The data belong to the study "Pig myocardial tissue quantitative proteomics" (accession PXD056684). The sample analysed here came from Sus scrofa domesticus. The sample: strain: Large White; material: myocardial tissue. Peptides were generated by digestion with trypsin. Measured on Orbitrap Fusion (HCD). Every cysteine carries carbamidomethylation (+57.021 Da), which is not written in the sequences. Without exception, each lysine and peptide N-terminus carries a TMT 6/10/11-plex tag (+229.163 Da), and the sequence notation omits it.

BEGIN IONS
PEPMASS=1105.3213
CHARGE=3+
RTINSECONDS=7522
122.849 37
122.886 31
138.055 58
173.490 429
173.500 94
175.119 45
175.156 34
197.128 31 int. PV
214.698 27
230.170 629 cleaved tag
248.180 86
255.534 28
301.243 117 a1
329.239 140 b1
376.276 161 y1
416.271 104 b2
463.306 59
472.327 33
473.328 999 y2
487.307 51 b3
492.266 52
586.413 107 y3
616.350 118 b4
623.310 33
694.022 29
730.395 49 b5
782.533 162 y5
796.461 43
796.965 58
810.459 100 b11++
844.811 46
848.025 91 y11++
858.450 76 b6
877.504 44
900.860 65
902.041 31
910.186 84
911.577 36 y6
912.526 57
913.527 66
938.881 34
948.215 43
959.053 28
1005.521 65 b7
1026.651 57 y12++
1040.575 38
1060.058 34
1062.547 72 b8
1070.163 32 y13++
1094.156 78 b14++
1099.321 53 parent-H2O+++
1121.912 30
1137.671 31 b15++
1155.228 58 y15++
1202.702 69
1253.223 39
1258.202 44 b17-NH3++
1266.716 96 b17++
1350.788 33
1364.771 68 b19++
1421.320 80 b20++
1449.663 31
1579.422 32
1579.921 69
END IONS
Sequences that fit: {"VSAENQFGISKPLKSEEPVIPK": 0.99}
Calculated mass: 3312.9469 Da
Bonds covered: 18 of 21
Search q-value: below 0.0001
Neutral mass: 3312.942 Da
Order not shown by the fragments: P12-K14, P18-V19